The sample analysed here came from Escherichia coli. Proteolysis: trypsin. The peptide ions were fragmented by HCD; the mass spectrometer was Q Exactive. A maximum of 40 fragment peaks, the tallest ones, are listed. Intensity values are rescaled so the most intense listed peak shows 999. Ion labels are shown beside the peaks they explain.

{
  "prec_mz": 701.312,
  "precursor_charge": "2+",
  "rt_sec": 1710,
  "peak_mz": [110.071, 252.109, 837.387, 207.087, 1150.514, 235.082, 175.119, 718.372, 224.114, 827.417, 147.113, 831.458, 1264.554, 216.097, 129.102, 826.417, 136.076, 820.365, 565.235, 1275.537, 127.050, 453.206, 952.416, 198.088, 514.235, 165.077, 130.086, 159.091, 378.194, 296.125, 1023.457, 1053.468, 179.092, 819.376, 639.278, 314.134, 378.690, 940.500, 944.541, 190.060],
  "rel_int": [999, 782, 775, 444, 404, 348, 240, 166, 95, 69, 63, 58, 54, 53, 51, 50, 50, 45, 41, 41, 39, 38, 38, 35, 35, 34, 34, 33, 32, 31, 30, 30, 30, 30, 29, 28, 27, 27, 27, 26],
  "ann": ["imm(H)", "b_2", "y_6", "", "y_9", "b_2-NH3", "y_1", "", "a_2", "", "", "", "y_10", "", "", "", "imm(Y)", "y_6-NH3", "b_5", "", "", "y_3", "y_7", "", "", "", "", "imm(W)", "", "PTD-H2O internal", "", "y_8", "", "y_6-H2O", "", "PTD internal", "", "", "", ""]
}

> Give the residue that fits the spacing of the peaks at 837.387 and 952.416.
The gap equals 115.029 and corresponds to aspartate (D), which has a residue mass of 115.027.

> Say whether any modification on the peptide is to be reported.
No modifications to list.

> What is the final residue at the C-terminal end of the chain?
The residue is arginine (R).

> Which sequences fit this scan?
HNPTDPTWYDR (99%)
Probably co-isolated: GASQNIIPSSTGAAK [z=2] - 147.11 y_1 | 216.10 b_3 | 718.37 y_8 | 831.46 y_9 | 944.54 y_10